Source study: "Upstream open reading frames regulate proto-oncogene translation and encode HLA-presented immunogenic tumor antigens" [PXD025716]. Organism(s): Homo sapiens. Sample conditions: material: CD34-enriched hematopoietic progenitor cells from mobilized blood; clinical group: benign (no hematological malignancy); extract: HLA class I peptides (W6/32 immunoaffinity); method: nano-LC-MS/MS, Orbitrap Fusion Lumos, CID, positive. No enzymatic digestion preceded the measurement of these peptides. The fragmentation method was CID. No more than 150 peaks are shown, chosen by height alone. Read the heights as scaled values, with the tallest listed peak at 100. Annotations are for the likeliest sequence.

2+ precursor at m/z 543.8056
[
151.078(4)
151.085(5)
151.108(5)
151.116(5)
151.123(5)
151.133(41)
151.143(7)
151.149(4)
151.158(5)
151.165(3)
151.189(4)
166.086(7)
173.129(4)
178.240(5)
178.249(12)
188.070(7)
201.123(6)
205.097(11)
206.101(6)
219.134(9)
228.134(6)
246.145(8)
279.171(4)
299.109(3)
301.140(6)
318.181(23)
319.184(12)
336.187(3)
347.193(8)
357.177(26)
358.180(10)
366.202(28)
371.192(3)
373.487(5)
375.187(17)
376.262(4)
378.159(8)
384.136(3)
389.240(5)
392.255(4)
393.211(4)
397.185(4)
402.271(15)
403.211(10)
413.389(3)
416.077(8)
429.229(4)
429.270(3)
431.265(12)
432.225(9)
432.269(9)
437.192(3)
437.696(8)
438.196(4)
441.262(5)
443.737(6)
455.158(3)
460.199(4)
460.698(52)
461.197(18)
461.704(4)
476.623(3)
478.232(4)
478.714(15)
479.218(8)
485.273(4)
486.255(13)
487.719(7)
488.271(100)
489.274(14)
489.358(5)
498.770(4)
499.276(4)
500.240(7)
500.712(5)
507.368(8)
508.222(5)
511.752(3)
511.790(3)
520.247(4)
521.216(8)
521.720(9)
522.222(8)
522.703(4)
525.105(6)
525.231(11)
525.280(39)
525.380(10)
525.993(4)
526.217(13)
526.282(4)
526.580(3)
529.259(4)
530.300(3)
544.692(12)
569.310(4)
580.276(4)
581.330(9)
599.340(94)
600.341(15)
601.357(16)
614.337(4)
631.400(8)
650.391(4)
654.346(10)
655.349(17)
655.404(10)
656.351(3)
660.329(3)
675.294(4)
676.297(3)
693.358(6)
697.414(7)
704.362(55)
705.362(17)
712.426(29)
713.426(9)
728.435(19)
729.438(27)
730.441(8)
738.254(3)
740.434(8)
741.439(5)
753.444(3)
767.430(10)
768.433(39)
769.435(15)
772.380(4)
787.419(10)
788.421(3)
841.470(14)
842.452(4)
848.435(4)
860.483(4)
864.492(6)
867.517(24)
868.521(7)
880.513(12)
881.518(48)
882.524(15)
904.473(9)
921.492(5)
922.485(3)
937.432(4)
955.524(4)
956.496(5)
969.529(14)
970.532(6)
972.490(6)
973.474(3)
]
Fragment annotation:
| m/z | ion |
|---|---|
| 173.13 | a2+ |
| 201.12 | b2+ |
| 228.13 | y2-H2O+ |
| 246.15 | y2+ |
| 357.18 | y3-H2O+ |
| 358.18 | y3-H2O+ isotope |
| 371.19 | internal LEQ |
| 375.19 | y3+ |
| 486.26 | b5+ |
| 488.27 | y4+ |
| 489.27 | y4+ isotope |
| 581.33 | b6-H2O+ |
| 599.34 | b6+ |
| 600.34 | b6+ isotope |
| 601.36 | y5+ |
| 712.43 | b7+ |
| 713.43 | b7+ isotope |
| 787.42 | y7+ |
| 788.42 | y7+ isotope |
| 841.47 | b8+ |
| 969.53 | b9+ |
| 970.53 | b9+ isotope |
Rank 1: SLVDALLEQV 99%
PTMs: none | Calculated monoisotopic mass: 1085.5968 Da | Mass error: -0.2 ppm | Bond coverage: 7 of 9 | Protein: TNFAIP3-interacting protein 2 (TNIP2, Q8NFZ5) | Precursor neutral mass: 1085.597 Da
Probably co-isolated: NEIPSLILW, 2+, precursor 542.81. Ions: y1+ 205.10, y2+ 318.18, y3+ 431.27, b6+ 654.35, y6+ 728.44, b7+ 767.43, b8+ 880.51